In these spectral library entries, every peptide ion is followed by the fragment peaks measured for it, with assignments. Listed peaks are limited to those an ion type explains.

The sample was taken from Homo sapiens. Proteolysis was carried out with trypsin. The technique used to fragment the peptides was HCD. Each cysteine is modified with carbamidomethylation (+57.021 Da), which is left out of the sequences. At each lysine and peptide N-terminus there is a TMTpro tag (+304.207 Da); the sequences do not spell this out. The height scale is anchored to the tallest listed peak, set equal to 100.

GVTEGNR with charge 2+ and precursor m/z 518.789
112.087,29 imm. R-NH3 / 158.092,17 y1-NH3+ / 175.119,100 y1+ / 305.218,11 intact tag
329.158,18 y3-NH3+ / 346.183,72 y3+ / 362.239,16 b1+ / 433.312,11 a2+
461.306,27 b2+ / 475.227,13 y4+ / 509.786,11 precursor-H2O++ / 544.345,10 b3-H2O+
562.354,41 b3+ / 663.399,11 a4+ / 673.384,10 b4-H2O+ / 691.396,22 b4+
748.417,13 b5+
Confidence: 0.99

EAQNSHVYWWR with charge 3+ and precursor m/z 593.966
110.071,100 imm. H / 112.087,2 imm. R-NH3 / 136.076,4 imm. Y / 158.092,6 y1-NH3+
159.092,19 imm. W / 175.119,30 y1+ / 197.103,5 internal SH-CO / 200.103,4 internal AQ
209.140,7 internal HV-CO / 225.098,6 internal SH / 237.135,4 internal HV / 305.216,5 intact tag
322.155,3 internal YW-CO / 344.172,12 y2-NH3+ / 350.151,3 internal YW / 361.199,9 y2+
406.264,4 a1+ / 434.259,21 b1+ / 477.243,4 b6-H2O++ / 486.248,8 b6++
505.295,21 b2+ / 530.251,4 y3-NH3+ / 535.782,3 b7++ / 536.280,3 b7++ isotope
547.277,12 y3+ / 605.358,3 a3+ / 633.354,23 b3+ / 710.340,39 y4+
719.401,3 a4+ / 747.396,15 b4+ / 806.434,6 a5+ / 809.408,30 y5+
816.420,8 b5-H2O+ / 834.428,18 b5+ / 946.466,10 y6+ / 1033.497,5 y7+
1147.542,4 y8+
Confidence: 0.99